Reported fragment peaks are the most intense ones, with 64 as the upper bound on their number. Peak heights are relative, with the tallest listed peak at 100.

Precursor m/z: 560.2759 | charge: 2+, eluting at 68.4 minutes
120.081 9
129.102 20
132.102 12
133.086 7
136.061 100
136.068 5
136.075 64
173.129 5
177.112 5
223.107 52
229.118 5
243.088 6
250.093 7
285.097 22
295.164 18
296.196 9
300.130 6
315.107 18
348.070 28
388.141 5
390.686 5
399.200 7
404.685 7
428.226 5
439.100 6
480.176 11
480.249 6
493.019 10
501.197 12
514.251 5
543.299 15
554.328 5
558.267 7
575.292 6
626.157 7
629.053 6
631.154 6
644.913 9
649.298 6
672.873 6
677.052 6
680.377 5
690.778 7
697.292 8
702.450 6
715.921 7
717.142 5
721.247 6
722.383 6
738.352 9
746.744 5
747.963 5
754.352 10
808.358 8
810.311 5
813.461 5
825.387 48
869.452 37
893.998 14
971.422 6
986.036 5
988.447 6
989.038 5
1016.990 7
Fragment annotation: 132.10 y1, 295.16 y2, 480.25 y4, 722.38 y6, 869.45 y7, 754.35 b6, 825.39 b7, 988.45 b8, 808.36 b7-NH3, 404.69 b7-NH3++, 971.42 b8-NH3, 223.11 a2, 300.13 internal NNA, 428.23 internal KNNA, 120.08 Imm-F, 136.08 Imm-Y
Likeliest peptide: SYFKNNAYL - 0.99
Mods: none
Precursor error: -2.2 ppm
Backbone bonds with an ion: 6 of 8
Source protein: Aspartate--tRNA ligase, cytoplasmic (DARS1, P14868)
Residues: 238-246
Species: Homo sapiens

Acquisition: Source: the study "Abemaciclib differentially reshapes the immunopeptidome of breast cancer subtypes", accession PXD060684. The sample is from Homo sapiens. Recorded for this sample: strain: CAMA-1; material: cell line; health: breast adenocarcinoma (HR+); treatment: vehicle (DMSO). These peptides were analyzed without prior protease digestion. For these measurements the instrument was LTQ FT.